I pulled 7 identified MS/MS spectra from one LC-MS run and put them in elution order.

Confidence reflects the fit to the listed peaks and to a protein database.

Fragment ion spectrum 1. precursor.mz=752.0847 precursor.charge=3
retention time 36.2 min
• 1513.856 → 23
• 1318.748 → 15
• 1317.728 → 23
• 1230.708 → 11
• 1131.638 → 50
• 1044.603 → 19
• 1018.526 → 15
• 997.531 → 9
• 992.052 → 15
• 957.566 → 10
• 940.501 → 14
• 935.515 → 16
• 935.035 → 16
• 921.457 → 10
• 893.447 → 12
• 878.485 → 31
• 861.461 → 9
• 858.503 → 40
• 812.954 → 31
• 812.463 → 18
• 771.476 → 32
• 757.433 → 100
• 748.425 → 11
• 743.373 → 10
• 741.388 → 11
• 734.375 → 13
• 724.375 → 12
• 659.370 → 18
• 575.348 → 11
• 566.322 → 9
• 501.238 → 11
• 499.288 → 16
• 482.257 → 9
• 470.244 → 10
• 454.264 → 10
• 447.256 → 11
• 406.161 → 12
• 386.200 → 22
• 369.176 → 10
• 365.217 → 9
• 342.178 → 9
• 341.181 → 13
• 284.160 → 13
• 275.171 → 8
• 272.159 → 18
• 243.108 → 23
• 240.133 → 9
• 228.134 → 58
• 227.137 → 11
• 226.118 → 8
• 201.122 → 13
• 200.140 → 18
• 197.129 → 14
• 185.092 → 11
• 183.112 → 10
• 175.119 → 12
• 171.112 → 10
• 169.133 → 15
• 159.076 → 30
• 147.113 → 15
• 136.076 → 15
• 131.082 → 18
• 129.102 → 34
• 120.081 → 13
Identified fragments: y1 +K = 147.11; y2 +Q = 275.17; y4 +AT = 447.26; y5 +K = 575.35; y7 +PV = 771.48; y8 +S = 858.50; y9 +V = 957.57; y10 +S = 1044.60; y11 +S = 1131.64; y11^2+ = 566.32; y12 +V = 1230.71; y13 +S = 1317.73; y13^2+ = 659.37; y15 +PV = 1513.86; y15^2+ = 757.43; y17^2+ +NQ = 878.49; y18^2+ +L = 935.04; y19^2+ +N = 992.05; b2 +SA = 159.08; b3 +L = 272.16; b4 +N = 386.20; b5 +L = 499.29; b7 +NQ = 741.39; y1-H2O = 129.10; y15-H2O^2+ = 748.43; y16-H2O^2+ = 812.46; y16-NH3^2+ = 812.95; b4-NH3 = 369.18; b5-NH3 = 482.26; a2 = 131.08; int(PV-CO) = 169.13; int(SP) = 185.09; int(PV) = 197.13; int(KA) = 200.14; int(QP) = 226.12; int(LN) = 228.13; int(NQ) = 243.11; int(PVS) = 284.16; int(NLN) = 342.18
Assignment: SALNLNQPVSVSSVSPVKATQK
Confidence: almost certain
Chemical formula: C97H168N28O33 | Neutral mass: 2253.232 Da

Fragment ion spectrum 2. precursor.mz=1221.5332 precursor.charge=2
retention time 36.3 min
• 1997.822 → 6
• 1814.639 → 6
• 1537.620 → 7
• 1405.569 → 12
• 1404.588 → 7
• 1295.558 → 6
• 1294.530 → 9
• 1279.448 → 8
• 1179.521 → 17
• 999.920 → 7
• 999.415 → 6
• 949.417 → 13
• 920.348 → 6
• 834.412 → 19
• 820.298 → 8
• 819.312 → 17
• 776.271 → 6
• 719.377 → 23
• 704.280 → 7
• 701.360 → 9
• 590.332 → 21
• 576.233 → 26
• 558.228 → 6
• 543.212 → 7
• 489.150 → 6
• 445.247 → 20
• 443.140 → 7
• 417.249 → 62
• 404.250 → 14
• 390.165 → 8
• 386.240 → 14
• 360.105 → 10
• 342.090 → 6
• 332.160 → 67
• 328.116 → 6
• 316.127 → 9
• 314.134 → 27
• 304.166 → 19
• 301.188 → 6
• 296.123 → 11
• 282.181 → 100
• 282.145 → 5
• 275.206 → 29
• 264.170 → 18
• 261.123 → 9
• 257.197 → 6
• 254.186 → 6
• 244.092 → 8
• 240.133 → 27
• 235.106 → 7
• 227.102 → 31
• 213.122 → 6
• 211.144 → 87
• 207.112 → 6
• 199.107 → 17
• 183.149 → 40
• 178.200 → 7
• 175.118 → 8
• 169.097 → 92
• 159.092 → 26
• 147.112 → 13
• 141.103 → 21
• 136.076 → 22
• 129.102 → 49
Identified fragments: y1 +K = 147.11; y2 +K = 275.21; y3 +E = 404.25; y4 +W = 590.33; y5 +E = 719.38; y6 +D = 834.41; y7 +D = 949.42; y9 +TE = 1179.52; y10 +D = 1294.53; y12 +DQ = 1537.62; y16 = 1997.82; y16^2+ = 999.42; b2 +LP = 211.14; b3 +A = 282.18; b4 +Y = 445.25; y1-H2O = 129.10; y2-H2O = 257.20; y3-H2O = 386.24; y5-H2O = 701.36; y11-H2O = 1404.59; y11-NH3 = 1405.57; b3-H2O = 264.17; a2 = 183.15; a3 = 254.19; a4 = 417.25; int(PA-CO) = 141.10; int(PA) = 169.10; int(PE-CO) = 199.11; int(AY-CO) = 207.11; int(PE) = 227.10; int(AY) = 235.11; int(DQ) = 244.09; int(YP) = 261.12; int(PES-H2O) = 296.12; int(PES) = 314.13; int(EW) = 316.13; int(PAY) = 332.16; int(EDD-H2O) = 342.09; int(EDD) = 360.11; int(YPE) = 390.17; int(PESFD) = 576.23; imm(Y) = 136.08; imm(W) = 159.09; y16^2+ isotope = 999.92
Assignment: LPAYPESFDQDTEDDEWEKK
Confidence: almost certain
Chemical formula: C108H152N24O41 | Neutral mass: 2441.052 Da

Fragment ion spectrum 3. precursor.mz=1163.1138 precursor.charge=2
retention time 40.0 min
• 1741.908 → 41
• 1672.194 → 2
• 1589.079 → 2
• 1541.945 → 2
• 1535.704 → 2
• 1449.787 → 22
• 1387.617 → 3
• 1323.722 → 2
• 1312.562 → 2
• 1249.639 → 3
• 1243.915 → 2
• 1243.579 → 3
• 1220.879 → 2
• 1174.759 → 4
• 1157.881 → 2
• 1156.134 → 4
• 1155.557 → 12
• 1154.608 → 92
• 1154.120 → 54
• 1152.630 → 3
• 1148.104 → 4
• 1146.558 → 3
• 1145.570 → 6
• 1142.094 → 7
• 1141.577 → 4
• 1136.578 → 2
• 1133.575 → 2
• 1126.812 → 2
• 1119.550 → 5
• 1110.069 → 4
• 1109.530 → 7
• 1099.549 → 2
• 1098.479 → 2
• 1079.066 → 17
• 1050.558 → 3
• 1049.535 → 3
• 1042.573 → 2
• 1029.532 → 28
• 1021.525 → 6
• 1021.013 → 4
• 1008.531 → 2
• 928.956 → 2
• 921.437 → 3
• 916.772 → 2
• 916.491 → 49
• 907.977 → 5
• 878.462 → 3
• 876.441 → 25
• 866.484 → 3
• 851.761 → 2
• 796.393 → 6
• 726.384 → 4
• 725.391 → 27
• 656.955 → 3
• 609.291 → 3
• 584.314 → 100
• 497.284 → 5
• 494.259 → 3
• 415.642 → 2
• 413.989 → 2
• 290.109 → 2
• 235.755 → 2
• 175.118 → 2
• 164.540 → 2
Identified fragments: y1 +R = 175.12; y4 +PQP = 497.28; y5 +S = 584.31; y7 +PD = 796.39; y10 +SPR = 1136.58; y13 +LSL = 1449.79; y13^2+ = 725.39; y17^2+ = 916.49; y19^2+ +PE = 1029.53; y20^2+ +V = 1079.07; b5 = 494.26; b9 = 876.44; b17 = 1741.91; y10-NH3 = 1119.55; y17-NH3^2+ = 907.98; y19-NH3^2+ = 1021.01; prec-NH3^2+ = 1154.61
Assignment: APVPEPGLDLSLSPRPDSPQPR
Confidence: highly likely
Chemical formula: C102H165N29O33 | Neutral mass: 2324.213 Da

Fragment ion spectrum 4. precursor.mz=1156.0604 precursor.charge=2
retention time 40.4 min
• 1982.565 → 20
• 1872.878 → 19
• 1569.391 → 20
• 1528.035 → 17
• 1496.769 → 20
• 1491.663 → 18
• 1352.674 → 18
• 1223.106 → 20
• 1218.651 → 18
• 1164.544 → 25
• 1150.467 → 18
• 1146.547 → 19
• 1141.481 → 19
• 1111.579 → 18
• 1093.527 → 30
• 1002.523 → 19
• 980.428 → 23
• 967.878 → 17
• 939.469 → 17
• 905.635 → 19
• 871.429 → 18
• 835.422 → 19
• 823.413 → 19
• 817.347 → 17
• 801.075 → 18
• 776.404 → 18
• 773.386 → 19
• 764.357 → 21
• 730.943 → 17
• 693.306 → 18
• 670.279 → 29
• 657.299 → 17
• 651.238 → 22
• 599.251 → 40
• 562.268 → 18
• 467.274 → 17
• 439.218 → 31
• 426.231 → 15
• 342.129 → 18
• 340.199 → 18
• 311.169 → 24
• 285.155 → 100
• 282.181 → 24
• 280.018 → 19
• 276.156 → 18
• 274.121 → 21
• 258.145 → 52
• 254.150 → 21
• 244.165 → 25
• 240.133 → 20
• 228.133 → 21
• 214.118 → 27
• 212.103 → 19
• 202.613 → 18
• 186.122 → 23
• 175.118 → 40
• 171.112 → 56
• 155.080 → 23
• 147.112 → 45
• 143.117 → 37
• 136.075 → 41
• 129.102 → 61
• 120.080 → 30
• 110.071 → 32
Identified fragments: y1 +K = 147.11; y2 +E = 276.16; y3 +Y = 439.22; y4 +C[Carbamidomethyl] = 599.25; y5 +A = 670.28; y6 +F = 817.35; y7 +Y = 980.43; y9 +AL = 1164.54; b2 +GL = 171.11; b3 +N = 285.16; b19 = 1872.88; y1-H2O = 129.10; y2-H2O = 258.15; y9-H2O = 1146.55; a2 = 143.12; imm(H) = 110.07; imm(F) = 120.08; imm(Y) = 136.08
Assignment: GLNVTATGAGPAHALYFAC[Carbamidomethyl]YEK
Confidence: highly likely
Chemical formula: C104H155N27O31S | Neutral mass: 2310.106 Da

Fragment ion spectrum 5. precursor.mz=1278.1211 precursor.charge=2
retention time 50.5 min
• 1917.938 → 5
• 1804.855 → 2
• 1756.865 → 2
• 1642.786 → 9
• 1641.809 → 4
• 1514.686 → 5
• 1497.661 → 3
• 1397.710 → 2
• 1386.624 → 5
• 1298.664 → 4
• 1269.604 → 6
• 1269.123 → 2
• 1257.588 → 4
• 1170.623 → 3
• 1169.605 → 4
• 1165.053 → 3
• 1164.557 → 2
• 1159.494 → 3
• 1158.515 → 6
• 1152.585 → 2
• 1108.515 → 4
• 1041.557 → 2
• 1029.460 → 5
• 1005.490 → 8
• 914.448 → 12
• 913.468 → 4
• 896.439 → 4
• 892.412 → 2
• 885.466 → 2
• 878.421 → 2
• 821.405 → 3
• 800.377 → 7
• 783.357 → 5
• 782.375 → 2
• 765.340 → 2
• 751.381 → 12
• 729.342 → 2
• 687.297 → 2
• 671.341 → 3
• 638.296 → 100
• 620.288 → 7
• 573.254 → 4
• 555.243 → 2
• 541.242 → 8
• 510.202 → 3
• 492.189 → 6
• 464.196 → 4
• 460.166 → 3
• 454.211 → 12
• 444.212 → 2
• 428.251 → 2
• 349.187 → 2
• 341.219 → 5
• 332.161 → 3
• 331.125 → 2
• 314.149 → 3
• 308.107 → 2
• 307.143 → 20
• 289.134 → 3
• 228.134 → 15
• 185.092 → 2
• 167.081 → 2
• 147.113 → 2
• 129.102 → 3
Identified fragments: y1 +K = 147.11; y2 +C[Carbamidomethyl] = 307.14; y3 +F = 454.21; y4 +S = 541.24; y5 +P = 638.30; y6 +L = 751.38; y7 +Y = 914.45; y8 +D = 1029.46; y9 +E = 1158.52; y10 +V = 1257.59; y11 +E = 1386.62; y12 +Q = 1514.69; y13 +K = 1642.79; y14^2+ +I = 878.42; y19^2+ = 1164.56; b2 +LN = 228.13; b3 +L = 341.22; b4 +S = 428.25; b6 +QD = 671.34; b7 +E = 800.38; b8 +I = 913.47; b9 +K = 1041.56; b10 +Q = 1169.61; b11 +E = 1298.66; b12 +V = 1397.71; b14 +ED = 1641.81; b14^2+ = 821.41; b15 +Y = 1804.86; b16 +L = 1917.94; y1-H2O = 129.10; y2-H2O = 289.13; y5-H2O = 620.29; y12-NH3 = 1497.66; b7-H2O = 782.38; b7-NH3 = 783.36; b8-NH3 = 896.44; b10-NH3 = 1152.59; a8 = 885.47; prec-H2O^2+ = 1269.12; prec-NH3^2+ = 1269.60; int(PS-H2O) = 167.08; int(PS) = 185.09; int(FC[Carbamidomethyl]) = 308.11; int(PSF-H2O) = 314.15; int(SQD) = 331.13; int(PSF) = 332.16; int(LSQD) = 444.21; int(SQDE) = 460.17; int(PSFC[Carbamidomethyl]) = 492.19; y19^2+ isotope = 1165.05
Assignment: LNLSQDEIKQEVEDYLPSFC[Carbamidomethyl]K
Confidence: almost certain
Chemical formula: C112H175N27O39S | Neutral mass: 2554.228 Da

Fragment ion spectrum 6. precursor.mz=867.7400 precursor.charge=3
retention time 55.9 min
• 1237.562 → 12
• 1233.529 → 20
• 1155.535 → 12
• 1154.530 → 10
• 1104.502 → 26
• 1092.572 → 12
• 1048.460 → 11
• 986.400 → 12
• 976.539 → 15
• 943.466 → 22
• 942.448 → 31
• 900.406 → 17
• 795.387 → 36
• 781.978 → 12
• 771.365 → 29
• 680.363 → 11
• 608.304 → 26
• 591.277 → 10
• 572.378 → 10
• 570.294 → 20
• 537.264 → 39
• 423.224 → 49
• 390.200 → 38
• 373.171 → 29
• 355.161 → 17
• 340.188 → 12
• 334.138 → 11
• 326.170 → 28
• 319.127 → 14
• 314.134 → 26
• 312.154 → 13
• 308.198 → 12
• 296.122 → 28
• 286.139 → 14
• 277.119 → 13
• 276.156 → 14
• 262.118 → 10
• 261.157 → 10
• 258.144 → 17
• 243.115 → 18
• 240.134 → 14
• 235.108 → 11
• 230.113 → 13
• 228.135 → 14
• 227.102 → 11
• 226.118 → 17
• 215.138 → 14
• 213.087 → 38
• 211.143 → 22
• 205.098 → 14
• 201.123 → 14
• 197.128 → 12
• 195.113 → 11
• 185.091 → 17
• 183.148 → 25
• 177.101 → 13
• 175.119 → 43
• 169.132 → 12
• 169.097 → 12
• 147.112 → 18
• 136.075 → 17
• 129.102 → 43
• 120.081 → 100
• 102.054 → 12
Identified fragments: y1 +K = 147.11; y2 +E = 276.16; y3 +N = 390.20; y4 +F = 537.26; y5 +A = 608.30; y6 +Y = 771.37; y7 +E = 900.41; y9 +GF = 1104.50; y10 +E = 1233.53; b3 +KDE = 373.17; b6 +PPL = 680.36; b7 +D = 795.39; b8 +F = 942.45; b10 +PD = 1154.53; y1-H2O = 129.10; y2-H2O = 258.14; y5-NH3 = 591.28; b2-H2O = 226.12; b2-NH3 = 227.10; b3-H2O = 355.16; b11-H2O = 1237.56; int(GF-CO) = 177.10; int(PL-CO) = 183.15; int(PD-CO) = 185.09; int(PP) = 195.11; int(TL-H2O) = 197.13; int(GF) = 205.10; int(PL) = 211.14; int(PD) = 213.09; int(TL) = 215.14; int(YA) = 235.11; int(FN) = 262.12; int(FE) = 277.12; int(PDT-H2O) = 296.12; int(PPL) = 308.20; int(PDT) = 314.13; int(PLD) = 326.17; int(EGF) = 334.14; int(PPLD) = 423.22; int(PPLDF) = 570.29; imm(E) = 102.05; imm(F) = 120.08; imm(Y) = 136.08; b10 isotope = 1155.54
Assignment: KDEPPLDFPDTLEGFEYAFNEK
Confidence: almost certain
Chemical formula: C120H169N25O40 | Neutral mass: 2600.198 Da

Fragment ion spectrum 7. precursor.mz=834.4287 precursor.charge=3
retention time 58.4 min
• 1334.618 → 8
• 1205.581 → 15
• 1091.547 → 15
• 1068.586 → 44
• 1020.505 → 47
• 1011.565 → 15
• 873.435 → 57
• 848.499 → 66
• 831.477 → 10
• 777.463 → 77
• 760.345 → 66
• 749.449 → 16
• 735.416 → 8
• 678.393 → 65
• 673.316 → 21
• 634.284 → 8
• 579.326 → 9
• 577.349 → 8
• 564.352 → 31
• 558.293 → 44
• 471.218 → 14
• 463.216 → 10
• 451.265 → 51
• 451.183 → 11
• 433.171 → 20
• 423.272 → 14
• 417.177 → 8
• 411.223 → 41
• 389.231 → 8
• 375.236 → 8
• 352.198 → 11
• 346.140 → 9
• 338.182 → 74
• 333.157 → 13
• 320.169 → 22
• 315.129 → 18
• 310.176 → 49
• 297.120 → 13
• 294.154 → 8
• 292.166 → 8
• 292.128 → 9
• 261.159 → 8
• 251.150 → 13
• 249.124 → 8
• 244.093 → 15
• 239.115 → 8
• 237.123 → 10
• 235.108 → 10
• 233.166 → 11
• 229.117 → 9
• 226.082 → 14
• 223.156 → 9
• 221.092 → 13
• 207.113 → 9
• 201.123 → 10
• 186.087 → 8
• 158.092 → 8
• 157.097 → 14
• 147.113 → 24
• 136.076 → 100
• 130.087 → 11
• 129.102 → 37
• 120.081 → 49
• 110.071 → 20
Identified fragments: y1 +K = 147.11; y2 +Y = 310.18; y3 +T = 411.22; y4 +F = 558.29; y5 +D = 673.32; y6 +S = 760.35; y7 +L = 873.44; y8 +F = 1020.51; y9 +A = 1091.55; y10 +N = 1205.58; y11 +E = 1334.62; b2 +VT = 201.12; b3 +H = 338.18; b4 +I = 451.27; b5 +L = 564.35; b6 +N = 678.39; b7 +V = 777.46; b7^2+ = 389.23; b8 +A = 848.50; b9 +Y = 1011.57; b10 +G = 1068.59; y1-H2O = 129.10; y1-NH3 = 130.09; y2-H2O = 292.17; b3-H2O = 320.17; b8-NH3 = 831.48; a4 = 423.27; int(GV) = 157.10; int(NA-CO) = 158.09; int(NA) = 186.09; int(AY-CO) = 207.11; int(YG) = 221.09; int(HI-CO) = 223.16; int(EN-H2O) = 226.08; int(VE) = 229.12; int(FL-CO) = 233.17; int(AY) = 235.11; int(TH) = 239.12; int(EN) = 244.09; int(FT) = 249.12; int(HI) = 251.15; int(FL) = 261.16; int(AYG) = 292.13; int(ENA-H2O) = 297.12; int(ENA) = 315.13; int(NAF) = 333.16; int(THI) = 352.20; int(SDFT) = 451.18; int(FLSD) = 463.22; imm(H) = 110.07; imm(F) = 120.08; imm(Y) = 136.08
Assignment: VTHILNVAYGVENAFLSDFTYK
Confidence: almost certain
Chemical formula: C117H173N27O34 | Neutral mass: 2500.264 Da

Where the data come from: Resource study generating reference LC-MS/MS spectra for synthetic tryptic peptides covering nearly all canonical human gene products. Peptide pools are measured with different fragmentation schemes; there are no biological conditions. Experimental condition: run type: standard. Fragmented using HCD. Source: synthetic peptides.